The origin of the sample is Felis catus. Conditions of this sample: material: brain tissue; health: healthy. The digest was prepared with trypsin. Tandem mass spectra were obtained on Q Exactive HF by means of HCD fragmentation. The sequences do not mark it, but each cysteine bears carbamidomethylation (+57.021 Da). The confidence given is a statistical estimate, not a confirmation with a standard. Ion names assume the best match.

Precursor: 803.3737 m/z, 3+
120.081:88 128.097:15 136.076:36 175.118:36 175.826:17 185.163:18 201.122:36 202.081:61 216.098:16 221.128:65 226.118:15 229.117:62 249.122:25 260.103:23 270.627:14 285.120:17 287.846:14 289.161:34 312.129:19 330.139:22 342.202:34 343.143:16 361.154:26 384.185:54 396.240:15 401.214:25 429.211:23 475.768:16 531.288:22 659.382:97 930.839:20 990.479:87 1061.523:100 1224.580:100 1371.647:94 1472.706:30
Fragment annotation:
ion	m/z
y1 +R	175.118
y2 +N	289.161
y4 +LE	531.288
y5 +K	659.382
y8 +SED	990.479
y9 +A	1061.523
y10 +Y	1224.580
y11 +F	1371.647
y12 +T	1472.706
b3 +AGS	216.098
b4 +N	330.139
b5 +V	429.211
b4-H2O	312.129
a5	401.214
int SN	202.081
int TF-CO	221.128
int TF	249.122
int MQ	260.103
int MQT-H2O	343.143
int MQT	361.154
immonium F	120.081
immonium Y	136.076
Likeliest peptide: AGSNVMQTFTFYASEDKLENR
Est. probability: 99%
Lower-ranked matches: none
Mods: none; Cleavages seen: 12 of 20; Taxon: Felis catus; Stretches of unproven order: A1-S3, M6-F9, S14-D16, L18-E19